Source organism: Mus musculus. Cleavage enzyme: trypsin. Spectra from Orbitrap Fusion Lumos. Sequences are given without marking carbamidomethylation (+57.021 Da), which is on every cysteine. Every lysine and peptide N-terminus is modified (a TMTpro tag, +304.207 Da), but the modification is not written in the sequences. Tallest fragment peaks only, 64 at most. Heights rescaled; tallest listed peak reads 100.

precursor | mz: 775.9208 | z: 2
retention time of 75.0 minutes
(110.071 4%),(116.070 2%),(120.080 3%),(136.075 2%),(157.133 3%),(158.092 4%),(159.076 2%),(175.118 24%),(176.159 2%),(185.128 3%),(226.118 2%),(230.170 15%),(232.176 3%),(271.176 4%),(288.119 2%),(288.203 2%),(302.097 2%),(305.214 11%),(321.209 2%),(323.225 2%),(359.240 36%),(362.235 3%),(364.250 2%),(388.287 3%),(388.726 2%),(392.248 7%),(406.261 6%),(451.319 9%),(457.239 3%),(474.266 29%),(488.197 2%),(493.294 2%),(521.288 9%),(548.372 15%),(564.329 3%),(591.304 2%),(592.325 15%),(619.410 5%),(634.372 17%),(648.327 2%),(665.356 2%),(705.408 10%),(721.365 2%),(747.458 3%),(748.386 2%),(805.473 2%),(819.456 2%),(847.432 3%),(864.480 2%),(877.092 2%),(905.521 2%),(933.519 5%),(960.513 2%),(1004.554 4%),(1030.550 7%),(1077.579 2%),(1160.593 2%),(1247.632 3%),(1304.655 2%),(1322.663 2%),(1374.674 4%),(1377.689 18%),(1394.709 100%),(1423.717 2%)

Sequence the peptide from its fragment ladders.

For the precursor at m/z 775.9208 in charge state 2+, the neutral mass is 1549.827 Da.

The y series goes from the C-terminus, and its starting value is water plus a proton (19.018):
y1 175.118: +156.100 = R
y2 288.203: +113.085 = L/I
y3 359.240: +71.037 = A
y4 474.266: +115.026 = D
y(n) 1030.550: +556.284 = unidentified residues
Remainder from the last y ion to MH+: 520.28 = perhaps D + T, or E + S, after taking off the terminal +304.21 (order unknown)

b series, reading in from the N-terminus, initial value a proton (1.007):
b1 392.248: +391.241 = S with the terminal +304.21
b2 521.288: +129.040 = E
b3 592.325: +71.037 = A
b4 705.408: +113.083 = L/I
b(n) 1077.579: +372.171 = a gap consistent with W + W

What the steps support is SEAL(372.171 Da)DALR; they leave the rest open. L = Leu or Ile.

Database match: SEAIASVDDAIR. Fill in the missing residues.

ASVD weighs 372.164, for the gap of 372.171.
Its calculated mass is 1549.827 Da, and the precursor gives 1549.827.

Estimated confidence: very strong
Marked peaks: 158.09 [y1-NH3+], 175.12 [y1+], 271.18 [y2-NH3+], 288.20 [y2+], 302.10 [internal DDA], 305.21 [cleaved tag], 359.24 [y3+], 364.25 [a1+], 392.25 [b1+], 457.24 [y4-NH3+], 474.27 [y4+], 493.29 [a2+], 521.29 [b2+], 564.33 [a3+], 592.33 [b3+], 705.41 [b4+], 1030.55 [y10+], 1077.58 [b8+]